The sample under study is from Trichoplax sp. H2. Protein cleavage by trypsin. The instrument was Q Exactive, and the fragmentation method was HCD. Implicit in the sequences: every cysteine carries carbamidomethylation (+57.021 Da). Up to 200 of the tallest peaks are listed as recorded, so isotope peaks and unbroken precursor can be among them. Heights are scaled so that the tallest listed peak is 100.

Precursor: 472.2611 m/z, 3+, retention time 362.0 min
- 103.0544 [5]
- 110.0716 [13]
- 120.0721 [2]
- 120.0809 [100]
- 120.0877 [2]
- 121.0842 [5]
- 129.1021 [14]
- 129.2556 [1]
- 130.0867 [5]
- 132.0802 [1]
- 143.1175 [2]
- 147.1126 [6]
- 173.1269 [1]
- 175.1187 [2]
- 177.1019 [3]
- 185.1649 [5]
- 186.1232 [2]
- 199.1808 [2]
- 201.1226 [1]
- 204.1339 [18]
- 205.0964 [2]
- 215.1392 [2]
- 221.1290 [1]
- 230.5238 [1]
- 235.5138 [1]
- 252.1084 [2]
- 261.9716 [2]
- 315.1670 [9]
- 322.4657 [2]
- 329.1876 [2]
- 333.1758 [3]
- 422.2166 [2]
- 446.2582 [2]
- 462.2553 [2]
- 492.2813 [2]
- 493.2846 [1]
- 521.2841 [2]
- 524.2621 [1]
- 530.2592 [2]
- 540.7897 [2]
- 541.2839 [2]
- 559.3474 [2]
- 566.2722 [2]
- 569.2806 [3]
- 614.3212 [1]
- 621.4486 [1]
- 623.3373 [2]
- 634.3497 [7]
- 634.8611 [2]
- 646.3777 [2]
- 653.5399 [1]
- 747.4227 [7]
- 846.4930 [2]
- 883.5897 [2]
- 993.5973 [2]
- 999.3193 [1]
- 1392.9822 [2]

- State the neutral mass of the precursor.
  The neutral mass is 1413.761 Da, from (m/z − 1.00728) × 3.

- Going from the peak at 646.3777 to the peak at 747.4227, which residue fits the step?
  With a residue mass of 101.0477, threonine (T) matches the gap of 101.0450.

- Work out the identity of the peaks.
  110.0716 -> immonium H | 120.0809 -> immonium F | 121.0842 -> immonium F M+1 | 129.1021 -> y1-18 | 130.0867 -> y1-17 | 147.1126 -> y1 | 173.1269 -> int. VT-28 | 177.1019 -> a2 | 186.1232 -> y2-18 | 201.1226 -> int. VT | 204.1339 -> y2 | 205.0964 -> b2 | 252.1084 -> int. NH | 315.1670 -> y3-18 | 333.1758 -> y3 | 422.2166 -> int. GLNH | 446.2582 -> y4 | 492.2813 -> y9^2+ | 540.7897 -> y10-17^2+ | 541.2839 -> a5 | 559.3474 -> y5 | 569.2806 -> b5 | 634.3497 -> y12^2+ | 646.3777 -> y6 | 747.4227 -> y7 | 846.4930 -> y8

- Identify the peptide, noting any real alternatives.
  FGLNHVTSLIEGK
Probability correct: 99%

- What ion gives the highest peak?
  m/z: 120.0809 | Ion: immonium F | Description: the immonium ion of phenylalanine

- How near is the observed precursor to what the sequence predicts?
  We calculate m/z 472.2611, so the error is -0.1 ppm.

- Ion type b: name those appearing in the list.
  b2 and b5.